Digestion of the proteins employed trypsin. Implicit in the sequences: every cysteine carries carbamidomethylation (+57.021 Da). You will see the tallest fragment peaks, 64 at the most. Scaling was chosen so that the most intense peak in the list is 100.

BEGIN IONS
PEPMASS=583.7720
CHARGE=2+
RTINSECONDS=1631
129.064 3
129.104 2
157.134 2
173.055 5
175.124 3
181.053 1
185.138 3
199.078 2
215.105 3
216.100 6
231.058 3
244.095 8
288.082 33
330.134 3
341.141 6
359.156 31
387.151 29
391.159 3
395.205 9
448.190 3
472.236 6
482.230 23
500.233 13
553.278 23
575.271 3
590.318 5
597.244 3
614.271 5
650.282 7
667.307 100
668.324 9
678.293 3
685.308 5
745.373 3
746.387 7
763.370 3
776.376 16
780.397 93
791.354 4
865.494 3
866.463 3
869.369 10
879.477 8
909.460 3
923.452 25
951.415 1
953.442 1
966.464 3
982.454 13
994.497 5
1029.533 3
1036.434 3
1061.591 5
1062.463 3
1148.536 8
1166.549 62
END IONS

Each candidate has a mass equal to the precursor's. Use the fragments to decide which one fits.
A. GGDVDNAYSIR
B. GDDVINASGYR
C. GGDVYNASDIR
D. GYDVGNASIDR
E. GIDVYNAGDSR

B, peptide GDDVINASGYR. Matched fragment ions of the b and y series: 1 for A, 14 for B, 1 for C, 1 for D and 1 for E.

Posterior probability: 0.99
Ions assigned: 173.055 = b2, 175.124 = y1, 215.105 = int(DV), 216.100 = int(ASG), 231.058 = int(DD), 288.082 = b3, 330.134 = int(DDV), 359.156 = a4, 387.151 = b4, 395.205 = y3, 472.236 = a5, 482.230 = y4, 500.233 = b5, 553.278 = y5, 575.271 = precursor-NH3²⁺, 597.244 = b6-NH3, 614.271 = b6, 650.282 = y6-NH3, 667.307 = y6, 685.308 = b7, 763.370 = y7-NH3, 780.397 = y7, 879.477 = y8, 994.497 = y9, 1166.549 = precursor